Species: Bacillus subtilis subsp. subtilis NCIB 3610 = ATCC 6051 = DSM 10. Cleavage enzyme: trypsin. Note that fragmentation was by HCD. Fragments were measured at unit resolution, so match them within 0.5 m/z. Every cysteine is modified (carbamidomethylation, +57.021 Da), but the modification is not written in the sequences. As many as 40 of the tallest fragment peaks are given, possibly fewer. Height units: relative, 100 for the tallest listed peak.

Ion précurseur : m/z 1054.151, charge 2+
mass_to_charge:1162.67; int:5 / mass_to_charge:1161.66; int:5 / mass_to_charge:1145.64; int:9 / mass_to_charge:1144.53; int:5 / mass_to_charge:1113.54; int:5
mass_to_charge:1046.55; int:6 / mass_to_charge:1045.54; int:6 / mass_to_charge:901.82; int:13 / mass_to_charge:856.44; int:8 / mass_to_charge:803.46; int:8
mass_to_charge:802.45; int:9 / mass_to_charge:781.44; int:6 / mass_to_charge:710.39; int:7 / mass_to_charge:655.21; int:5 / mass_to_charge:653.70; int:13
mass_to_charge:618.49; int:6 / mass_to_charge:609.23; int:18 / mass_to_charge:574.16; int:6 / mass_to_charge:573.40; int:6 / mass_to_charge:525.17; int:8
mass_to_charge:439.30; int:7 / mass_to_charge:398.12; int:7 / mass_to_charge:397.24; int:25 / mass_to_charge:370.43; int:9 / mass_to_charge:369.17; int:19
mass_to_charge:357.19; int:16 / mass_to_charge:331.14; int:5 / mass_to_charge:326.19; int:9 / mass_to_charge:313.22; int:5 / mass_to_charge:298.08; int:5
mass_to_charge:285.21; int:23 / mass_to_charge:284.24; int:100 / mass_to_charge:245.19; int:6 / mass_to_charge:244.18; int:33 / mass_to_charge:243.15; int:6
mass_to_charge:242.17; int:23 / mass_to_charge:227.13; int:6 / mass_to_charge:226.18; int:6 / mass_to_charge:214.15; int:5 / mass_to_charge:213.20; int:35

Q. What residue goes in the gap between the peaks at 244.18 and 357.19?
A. Peak-to-peak difference 113.01; matches leucine or isoleucine (L/I), residue mass 113.08.

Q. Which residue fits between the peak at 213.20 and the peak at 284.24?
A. With a residue mass of 71.04, alanine (A) matches the gap of 71.04.

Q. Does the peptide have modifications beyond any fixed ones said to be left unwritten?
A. No, nothing to report.

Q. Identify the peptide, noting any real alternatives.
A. VLALKPDLIVTAAFGQILPK
Confidence: 0.99

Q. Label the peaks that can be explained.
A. {"y2": 244.18, "y3": 357.19, "y7": 802.45, "y11": 1144.53, "b2": 213.20, "b3": 284.24, "b4": 397.24, "b5": 525.17, "b13(2+)": 653.70, "y2-H2O": 226.18, "b11-H2O": 1145.64, "a4": 369.17, "y8-NH3 or y16(2+)": 856.44, "b4+i": 398.12}

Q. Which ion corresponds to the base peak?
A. m/z: 284.24 | Ion: b3 | Description: the first 3 residues (VLA), charge 1+